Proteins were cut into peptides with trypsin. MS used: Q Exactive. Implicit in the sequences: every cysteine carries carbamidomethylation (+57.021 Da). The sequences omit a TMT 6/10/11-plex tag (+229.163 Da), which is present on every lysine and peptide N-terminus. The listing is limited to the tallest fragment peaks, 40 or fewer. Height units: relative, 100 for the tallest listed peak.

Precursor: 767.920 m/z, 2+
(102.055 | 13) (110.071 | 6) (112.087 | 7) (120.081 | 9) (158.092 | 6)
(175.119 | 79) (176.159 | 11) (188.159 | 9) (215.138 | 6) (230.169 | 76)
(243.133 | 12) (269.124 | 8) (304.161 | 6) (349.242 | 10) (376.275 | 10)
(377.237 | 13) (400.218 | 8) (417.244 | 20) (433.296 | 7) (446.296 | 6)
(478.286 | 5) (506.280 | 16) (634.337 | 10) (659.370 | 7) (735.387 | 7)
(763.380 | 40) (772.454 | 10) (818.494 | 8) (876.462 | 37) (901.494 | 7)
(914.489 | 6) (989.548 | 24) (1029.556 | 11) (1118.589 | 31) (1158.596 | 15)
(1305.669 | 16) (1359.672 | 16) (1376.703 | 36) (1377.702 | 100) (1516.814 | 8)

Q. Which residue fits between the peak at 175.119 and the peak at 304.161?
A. A difference of 129.042 is observed; it matches glutamate (E), residue mass 129.043.

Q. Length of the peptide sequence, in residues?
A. 10 residues in total.

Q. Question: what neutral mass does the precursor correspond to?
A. 1533.825 Da, found by subtracting 1.00728 from the m/z and multiplying the difference by 2.

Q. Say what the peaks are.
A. 102.055 (E immonium), 112.087 (R-NH3 immonium), 120.081 (F immonium), 158.092 (y1-NH3), 175.119 (y1), 215.138 (int. EL-CO), 230.169 (cleaved tag), 243.133 (int. EL), 304.161 (y2), 349.242 (a1), 377.237 (b1), 400.218 (y3-NH3), 417.244 (y3), 478.286 (a2), 506.280 (b2), 634.337 (b3), 659.370 (y5), 735.387 (a4), 763.380 (b4), 772.454 (y6), 876.462 (b5), 901.494 (y7), 989.548 (b6), 1029.556 (y8), 1118.589 (b7), 1158.596 (y9)

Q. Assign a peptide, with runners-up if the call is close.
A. FEQELLELER 99%

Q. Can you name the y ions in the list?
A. y1, y2, y3, y5, y6, y7, y8 and y9.

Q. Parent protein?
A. Protein kinase domain-containing protein (NEMVEDRAFT_v1g82599, A7RIM4), residues 583 to 592.

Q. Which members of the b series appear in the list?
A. b1, b2, b3, b4, b5, b6 and b7.